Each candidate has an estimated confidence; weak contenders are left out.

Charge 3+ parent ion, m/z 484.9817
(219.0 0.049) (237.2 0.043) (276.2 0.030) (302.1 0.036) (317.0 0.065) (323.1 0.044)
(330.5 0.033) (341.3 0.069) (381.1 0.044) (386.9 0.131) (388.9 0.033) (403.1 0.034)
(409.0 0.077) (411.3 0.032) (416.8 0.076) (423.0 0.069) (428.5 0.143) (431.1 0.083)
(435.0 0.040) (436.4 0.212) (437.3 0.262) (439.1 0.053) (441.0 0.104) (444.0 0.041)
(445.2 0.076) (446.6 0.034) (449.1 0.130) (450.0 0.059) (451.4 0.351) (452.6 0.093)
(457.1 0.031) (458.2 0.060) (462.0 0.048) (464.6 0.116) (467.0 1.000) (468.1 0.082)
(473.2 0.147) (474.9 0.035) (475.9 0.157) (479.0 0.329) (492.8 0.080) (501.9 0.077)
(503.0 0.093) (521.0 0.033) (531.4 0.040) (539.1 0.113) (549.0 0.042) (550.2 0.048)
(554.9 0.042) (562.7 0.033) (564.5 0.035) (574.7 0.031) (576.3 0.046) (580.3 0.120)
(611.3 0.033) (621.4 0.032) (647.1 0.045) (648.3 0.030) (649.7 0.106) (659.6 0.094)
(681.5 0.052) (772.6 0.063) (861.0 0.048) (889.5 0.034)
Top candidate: [TMTpro]-LLQLTEK[TMTpro]
Estimated probability: 65%
Close rivals: nothing close
Precursor neutral mass: 1451.923 Da
Matched peaks:
mz,ion
451.4,y1 +K[TMTpro]
580.3,y2 +E
681.5,y3 +T
462.0,y5++ +QL
531.4,b2 +[TMTpro]-LL
659.6,b3 +Q
772.6,b4 +L
386.9,b4++
437.3,b5++ +T
428.5,b5-H2O++
492.8,b6-H2O++
479.0,precursor-H2O+++

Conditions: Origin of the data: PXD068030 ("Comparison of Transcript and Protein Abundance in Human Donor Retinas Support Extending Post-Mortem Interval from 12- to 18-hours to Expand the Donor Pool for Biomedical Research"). organism=Homo sapiens. Conditions of this sample: material: retina (macular punch inferior to fovea); mixed in multiplex: post-mortem interval 12 h and 18 h, 7 donors; fraction: high pH fraction 90% acetonitrile. Proteolysis: trypsin. Acquisition: CID on Orbitrap Eclipse. Fragment m/z values are accurate only to about 0.5.